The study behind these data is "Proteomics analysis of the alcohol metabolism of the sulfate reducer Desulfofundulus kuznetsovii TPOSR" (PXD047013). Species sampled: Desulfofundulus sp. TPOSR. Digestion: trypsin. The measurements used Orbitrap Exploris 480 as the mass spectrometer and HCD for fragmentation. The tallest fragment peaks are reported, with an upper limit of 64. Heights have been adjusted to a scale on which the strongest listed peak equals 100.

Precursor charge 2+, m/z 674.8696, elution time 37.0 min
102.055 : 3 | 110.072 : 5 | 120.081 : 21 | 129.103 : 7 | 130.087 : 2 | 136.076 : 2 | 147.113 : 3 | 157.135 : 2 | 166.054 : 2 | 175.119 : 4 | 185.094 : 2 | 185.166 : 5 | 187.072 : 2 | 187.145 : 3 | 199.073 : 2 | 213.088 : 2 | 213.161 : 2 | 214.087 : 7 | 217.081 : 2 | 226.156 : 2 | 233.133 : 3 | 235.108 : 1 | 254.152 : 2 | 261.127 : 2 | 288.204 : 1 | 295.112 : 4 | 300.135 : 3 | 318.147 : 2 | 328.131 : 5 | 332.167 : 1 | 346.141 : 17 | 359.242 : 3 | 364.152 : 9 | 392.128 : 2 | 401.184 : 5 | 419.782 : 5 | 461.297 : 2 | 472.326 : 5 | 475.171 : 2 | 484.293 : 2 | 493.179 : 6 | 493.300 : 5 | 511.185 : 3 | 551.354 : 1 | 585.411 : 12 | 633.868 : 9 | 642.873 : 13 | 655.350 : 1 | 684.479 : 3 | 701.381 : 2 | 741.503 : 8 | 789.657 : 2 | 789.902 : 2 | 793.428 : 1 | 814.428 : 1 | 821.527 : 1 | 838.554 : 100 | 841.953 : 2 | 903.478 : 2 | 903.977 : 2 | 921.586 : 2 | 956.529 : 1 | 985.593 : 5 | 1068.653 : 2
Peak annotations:
ion	m/z
y1 +R	175.119
y2 +I	288.204
y3 +A	359.242
y4 +L	472.326
y5 +L	585.411
y6 +V	684.479
y7 +G	741.503
y8 +P	838.554
y8++	419.782
y9 +M(ox)	985.593
y9++	493.300
b2 +ES	217.081
b3 +F	364.152
b4 +M(ox)	511.185
y8-NH3	821.527
y9-CH4SO	921.586
y9-CH4SO++	461.297
y10-CH4SO	1068.653
b2-H2O	199.073
b3-H2O	346.141
b4-H2O	493.179
a1	102.055
p-CH4SO++	642.873
internal-VL-CO	185.166
internal-VL	213.161
internal-SF	235.108
internal-PGV	254.152
internal-FM(ox)	295.112
internal-M(ox)PGV	401.184
internal-PGVLLA	551.354
imm(F)	120.081
Possible identities:
1) ESFM(ox)PGVLLAIR - 0.99
Chemical formula: C61H101N15O17S
Calculated mass: 1347.7221 Da
Precursor mass error: +1.9 ppm
Intensity explained: 74%
Bond coverage: 10 of 11
Protein match: 4-hydroxy-tetrahydrodipicolinate reductase (dapB, A0A1M6B6A5)
Measured neutral mass: 1347.725 Da
Residues the ladder does not order: E1-S2